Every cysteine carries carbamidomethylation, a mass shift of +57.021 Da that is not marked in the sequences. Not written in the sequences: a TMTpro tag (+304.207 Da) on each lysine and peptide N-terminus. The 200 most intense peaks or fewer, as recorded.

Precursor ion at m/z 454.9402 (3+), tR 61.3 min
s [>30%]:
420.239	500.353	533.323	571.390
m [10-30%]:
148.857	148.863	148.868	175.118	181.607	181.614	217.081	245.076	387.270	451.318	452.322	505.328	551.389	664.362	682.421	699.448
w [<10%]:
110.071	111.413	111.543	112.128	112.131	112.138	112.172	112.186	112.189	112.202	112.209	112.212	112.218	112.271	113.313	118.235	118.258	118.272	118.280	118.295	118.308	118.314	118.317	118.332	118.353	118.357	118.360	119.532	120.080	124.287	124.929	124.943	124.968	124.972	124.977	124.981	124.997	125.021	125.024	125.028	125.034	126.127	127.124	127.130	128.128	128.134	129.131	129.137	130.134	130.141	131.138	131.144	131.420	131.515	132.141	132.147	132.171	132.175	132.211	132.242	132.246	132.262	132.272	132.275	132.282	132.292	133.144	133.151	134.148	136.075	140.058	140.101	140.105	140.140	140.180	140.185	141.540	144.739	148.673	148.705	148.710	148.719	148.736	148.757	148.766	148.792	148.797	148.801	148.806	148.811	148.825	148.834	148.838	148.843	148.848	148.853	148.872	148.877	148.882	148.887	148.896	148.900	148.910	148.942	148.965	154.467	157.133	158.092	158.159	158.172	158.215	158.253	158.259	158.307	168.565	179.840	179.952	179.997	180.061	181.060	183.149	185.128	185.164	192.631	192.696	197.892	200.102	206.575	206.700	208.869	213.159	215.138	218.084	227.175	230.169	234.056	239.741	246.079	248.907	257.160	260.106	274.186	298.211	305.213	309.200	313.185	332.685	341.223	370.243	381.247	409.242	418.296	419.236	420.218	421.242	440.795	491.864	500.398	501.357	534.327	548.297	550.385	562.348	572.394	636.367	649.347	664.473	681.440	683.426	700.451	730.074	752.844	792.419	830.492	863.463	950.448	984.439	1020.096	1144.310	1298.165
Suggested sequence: DIMQALLVR (confidence 99%)
Modifications: only the fixed ones; Molecular formula: C54[13C]7H108N14[15N]2O16S; Calculated mass: 1361.8025 Da; Error: -2.8 ppm; Bond coverage: 8 of 8; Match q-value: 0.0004; Protein: Telomeric repeat-binding factor 2 (TERF2, Q15554); Order taken from the database: none
Assigned peaks: 126.127 [tag reporter]; 127.124 [tag reporter]; 127.130 [tag reporter]; 128.128 [tag reporter]; 128.134 [tag reporter]; 129.131 [tag reporter]; 129.137 [tag reporter]; 130.134 [tag reporter]; 130.141 [tag reporter]; 131.138 [tag reporter]; 131.144 [tag reporter]; 132.141 [tag reporter]; 132.147 [tag reporter]; 133.144 [tag reporter]; 133.151 [tag reporter]; 134.148 [tag reporter]; 157.133 [internal AL-CO]; 158.092 [y1-NH3+]; 175.118 [y1+]; 185.128 [internal AL]; 185.164 [internal LV-CO]; 200.102 [internal QA]; 213.159 [internal LV]; 227.175 [internal LL]; 257.160 [y2-NH3+]; 260.106 [internal MQ]; 274.186 [y2+]; 298.211 [internal ALL]; 305.213 [whole tag]; 313.185 [internal QAL]; 370.243 [y3-NH3+]; 387.270 [y3+]; 420.239 [b1+]; 421.242 [b1+ M+1]; 500.353 [y4+]; 501.357 [y4+ M+1]; 505.328 [a2+]; 533.323 [b2+]; 534.327 [b2+ M+1]; 571.390 [y5+]; 572.394 [y5+ M+1]; 636.367 [a3+]; 664.362 [b3+]; 682.421 [y6-NH3+]; 683.426 [y6-NH3+ M+1]; 699.448 [y6+]; 700.451 [y6+ M+1]; 792.419 [b4+]; 830.492 [y7+]; 863.463 [b5+]

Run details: The biological material was derived from Homo sapiens. Sample details: material: Merkel cell carcinoma cells. The digesting enzyme was trypsin. Setup: Orbitrap Eclipse, HCD.